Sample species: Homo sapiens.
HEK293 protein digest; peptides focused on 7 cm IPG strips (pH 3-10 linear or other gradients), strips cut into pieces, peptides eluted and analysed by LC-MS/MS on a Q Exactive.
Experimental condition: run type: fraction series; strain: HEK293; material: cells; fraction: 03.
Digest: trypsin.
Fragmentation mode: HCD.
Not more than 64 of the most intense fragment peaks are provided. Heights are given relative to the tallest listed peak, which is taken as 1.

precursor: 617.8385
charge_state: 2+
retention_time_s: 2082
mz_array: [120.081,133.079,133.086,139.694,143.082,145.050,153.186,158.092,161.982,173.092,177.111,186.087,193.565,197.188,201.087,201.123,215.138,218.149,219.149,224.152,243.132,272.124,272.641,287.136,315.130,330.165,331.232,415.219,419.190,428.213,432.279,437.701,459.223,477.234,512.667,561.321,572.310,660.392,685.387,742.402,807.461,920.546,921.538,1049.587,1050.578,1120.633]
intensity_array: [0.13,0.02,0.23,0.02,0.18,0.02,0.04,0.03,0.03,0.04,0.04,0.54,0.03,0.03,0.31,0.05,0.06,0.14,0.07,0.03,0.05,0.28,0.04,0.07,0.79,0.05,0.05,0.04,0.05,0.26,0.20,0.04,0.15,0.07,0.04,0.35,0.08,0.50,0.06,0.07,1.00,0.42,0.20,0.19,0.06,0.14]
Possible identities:
1. [Carbamyl]-AAELFVETIAK (confidence 99%)
Modifications: carbamylation on the N-terminus
Elemental formula: C56H91N13O18
Share of listed intensity explained: 75%
Backbone bonds with an ion: 9 of 10
From protein: DNA polymerase epsilon subunit 4 (POLE4, Q9NR33)
Position in protein: 70-80
Species: Homo sapiens
Residues the ladder does not order: A10-K11
Matched peaks: 120.08 [imm(F)] | 158.09 [a2] | 173.09 [internal AE-CO] | 186.09 [b2] | 201.09 [internal AE] | 201.12 [y2-NH3] | 215.14 [internal TI] | 218.15 [y2] | 243.13 [internal EL] | 287.14 [a3] | 315.13 [b3] | 330.17 [internal VET] | 331.23 [y3] | 415.22 [internal ETIA] | 428.21 [b4] | 432.28 [y4] | 477.23 [internal FVET] | 561.32 [y5] | 660.39 [y6] | 807.46 [y7] | 920.55 [y8] | 1049.59 [y9] | 1120.63 [y10]